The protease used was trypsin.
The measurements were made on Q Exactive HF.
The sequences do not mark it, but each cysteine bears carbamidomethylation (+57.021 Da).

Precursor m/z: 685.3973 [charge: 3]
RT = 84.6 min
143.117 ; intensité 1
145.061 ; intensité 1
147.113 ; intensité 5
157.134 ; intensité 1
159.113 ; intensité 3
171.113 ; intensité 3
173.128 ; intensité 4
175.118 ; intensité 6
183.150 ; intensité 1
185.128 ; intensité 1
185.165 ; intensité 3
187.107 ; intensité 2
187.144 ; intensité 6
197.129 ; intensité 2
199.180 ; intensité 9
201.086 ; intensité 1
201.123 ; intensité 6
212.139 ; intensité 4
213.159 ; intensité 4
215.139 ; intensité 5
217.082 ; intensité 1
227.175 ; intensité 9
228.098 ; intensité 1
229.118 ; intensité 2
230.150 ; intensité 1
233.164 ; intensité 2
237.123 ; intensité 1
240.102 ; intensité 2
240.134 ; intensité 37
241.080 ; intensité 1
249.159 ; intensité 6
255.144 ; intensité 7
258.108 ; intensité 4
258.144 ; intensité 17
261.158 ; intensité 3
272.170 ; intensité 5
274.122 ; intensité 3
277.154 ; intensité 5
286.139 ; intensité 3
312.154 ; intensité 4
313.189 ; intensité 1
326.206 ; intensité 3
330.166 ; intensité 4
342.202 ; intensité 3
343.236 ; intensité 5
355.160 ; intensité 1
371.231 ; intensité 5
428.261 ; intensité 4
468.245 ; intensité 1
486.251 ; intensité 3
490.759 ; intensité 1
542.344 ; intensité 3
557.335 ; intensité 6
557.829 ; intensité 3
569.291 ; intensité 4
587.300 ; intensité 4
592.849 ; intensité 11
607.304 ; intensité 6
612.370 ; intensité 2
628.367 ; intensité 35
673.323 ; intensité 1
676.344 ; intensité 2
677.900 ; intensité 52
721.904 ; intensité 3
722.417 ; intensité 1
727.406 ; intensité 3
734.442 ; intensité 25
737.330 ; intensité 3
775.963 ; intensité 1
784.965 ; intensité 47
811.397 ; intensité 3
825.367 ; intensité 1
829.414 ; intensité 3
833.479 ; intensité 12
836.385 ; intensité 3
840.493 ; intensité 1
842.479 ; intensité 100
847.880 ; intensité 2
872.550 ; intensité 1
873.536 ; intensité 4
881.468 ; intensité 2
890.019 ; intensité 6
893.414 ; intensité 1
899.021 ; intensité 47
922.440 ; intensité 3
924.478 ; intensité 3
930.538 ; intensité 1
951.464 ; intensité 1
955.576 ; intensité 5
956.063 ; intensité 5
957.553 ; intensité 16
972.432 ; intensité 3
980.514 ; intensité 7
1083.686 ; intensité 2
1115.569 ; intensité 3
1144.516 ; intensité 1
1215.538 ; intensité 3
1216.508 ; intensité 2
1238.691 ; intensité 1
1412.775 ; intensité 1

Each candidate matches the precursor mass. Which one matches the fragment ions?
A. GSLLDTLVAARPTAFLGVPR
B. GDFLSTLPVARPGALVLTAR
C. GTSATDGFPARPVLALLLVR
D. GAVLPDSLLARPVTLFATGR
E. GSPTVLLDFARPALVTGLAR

The answer is GSLLDTLVAARPTAFLGVPR, option A.

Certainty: 99%
Ions assigned:
842.479	b17++
677.900	y13++
784.965	y15++
899.021	y17++
240.134	b3-H2O
628.367	y12++
734.442	y14++
258.144	b3
957.553	y9
833.479	b17-H2O++
592.849	y11++
199.180	internal-LL-CO
227.175	internal-LL
255.144	y2-NH3
201.123	internal-SL
187.144	internal-TL-CO
890.019	y17-H2O++
557.335	y10++
175.118	y1
215.139	internal-TL
955.576	y18++
343.236	a4
272.170	y2
371.231	b4
428.261	y4
173.128	internal-SL-CO
330.166	internal-LDT
213.159	internal-LV
569.291	b6-H2O
312.154	internal-LDT-H2O
587.300	b6
185.165	internal-LV-CO
171.113	internal-VA
342.202	internal-LLD
261.158	internal-FL
486.251	b5
197.129	internal-VP
233.164	internal-FL-CO
229.118	internal-LD
1238.691	y12-NH3
145.061	b2
230.150	a3
217.082	internal-DT
468.245	b5-H2O
775.963	y15-H2O++
143.117	internal-VA-CO